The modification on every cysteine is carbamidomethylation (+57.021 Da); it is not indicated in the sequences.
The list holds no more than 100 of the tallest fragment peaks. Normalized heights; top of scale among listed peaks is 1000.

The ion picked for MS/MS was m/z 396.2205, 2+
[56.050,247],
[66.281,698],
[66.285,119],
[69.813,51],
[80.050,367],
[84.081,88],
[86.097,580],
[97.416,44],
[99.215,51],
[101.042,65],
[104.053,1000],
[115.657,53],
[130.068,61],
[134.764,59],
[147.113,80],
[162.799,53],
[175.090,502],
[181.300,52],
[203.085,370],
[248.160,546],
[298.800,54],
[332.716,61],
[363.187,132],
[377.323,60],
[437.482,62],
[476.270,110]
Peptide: MAIIDTK [99%]
Formula: C34H62N8O11S; Calculated monoisotopic mass: 790.4259 Da; Bonds covered: 5 of 6; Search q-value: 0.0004; Protein match: Proteasome subunit alpha (psmA1, A0A060HMB0); Neutral mass: 790.426 Da; Order not fixed by the main ion series: M1-A2
Annotation: immonium K-NH3 = 84.08, immonium L/I = 86.10, immonium M = 104.05, y1 = 147.11, a2 = 175.09, b2 = 203.09, y2 = 248.16, y3 = 363.19, y4 = 476.27

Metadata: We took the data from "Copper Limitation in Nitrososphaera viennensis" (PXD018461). Species: Nitrososphaera viennensis EN76. Proteins were digested with trypsin. The measurements were made on Q Exactive Plus. Fragments with a clear isotope pattern were recalculated as singly charged ions.